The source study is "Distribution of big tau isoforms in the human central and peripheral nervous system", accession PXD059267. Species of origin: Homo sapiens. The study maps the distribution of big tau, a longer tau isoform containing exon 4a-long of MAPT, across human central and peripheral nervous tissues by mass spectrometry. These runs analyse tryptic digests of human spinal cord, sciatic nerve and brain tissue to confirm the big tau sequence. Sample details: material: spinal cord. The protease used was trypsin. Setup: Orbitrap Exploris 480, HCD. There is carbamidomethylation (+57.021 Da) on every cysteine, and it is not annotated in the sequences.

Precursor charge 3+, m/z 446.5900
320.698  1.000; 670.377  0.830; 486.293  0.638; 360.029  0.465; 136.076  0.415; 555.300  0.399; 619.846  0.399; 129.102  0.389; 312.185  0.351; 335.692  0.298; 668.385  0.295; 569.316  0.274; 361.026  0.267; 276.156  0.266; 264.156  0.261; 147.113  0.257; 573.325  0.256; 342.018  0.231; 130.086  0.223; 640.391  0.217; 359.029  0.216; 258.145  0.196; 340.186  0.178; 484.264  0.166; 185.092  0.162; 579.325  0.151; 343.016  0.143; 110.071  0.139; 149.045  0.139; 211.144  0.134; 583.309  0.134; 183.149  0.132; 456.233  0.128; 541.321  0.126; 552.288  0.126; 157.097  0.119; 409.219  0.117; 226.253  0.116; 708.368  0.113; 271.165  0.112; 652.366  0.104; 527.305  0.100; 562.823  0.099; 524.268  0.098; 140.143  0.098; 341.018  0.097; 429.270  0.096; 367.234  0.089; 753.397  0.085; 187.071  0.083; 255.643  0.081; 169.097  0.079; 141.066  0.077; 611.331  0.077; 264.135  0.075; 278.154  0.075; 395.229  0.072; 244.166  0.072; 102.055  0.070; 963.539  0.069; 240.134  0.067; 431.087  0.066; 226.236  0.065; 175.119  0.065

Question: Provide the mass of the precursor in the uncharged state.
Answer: 1336.748 Da = 3 × (m/z − 1.00728).

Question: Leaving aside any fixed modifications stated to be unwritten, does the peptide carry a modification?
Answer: No modification to report.

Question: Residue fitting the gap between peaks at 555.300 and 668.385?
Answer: The gap comes to 113.085. The residue that fits is leucine or isoleucine (L/I), residue mass 113.084.

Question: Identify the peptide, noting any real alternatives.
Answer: VNNRALPSPIEK
ID confidence: 99%
Not ruled out: none

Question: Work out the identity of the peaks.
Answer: imm. E at 102.055; y1-H2O at 129.102; y1-NH3 at 130.086; y1 at 147.113; y2-H2O at 258.145; y2 at 276.156; b5^2+ at 278.154; y6^2+ at 335.692; internal PIE at 340.186; internal LPSP at 395.229; internal NNRA at 456.233; b4 at 484.264; y4 at 486.293; internal PSPIE at 524.268; a5 at 527.305; b5 at 555.300; y10^2+ at 562.823; y5 at 573.325; y11-NH3^2+ at 611.331; y11^2+ at 619.846; a6 at 640.391; y6-H2O at 652.366; b6 at 668.385; y6 at 670.377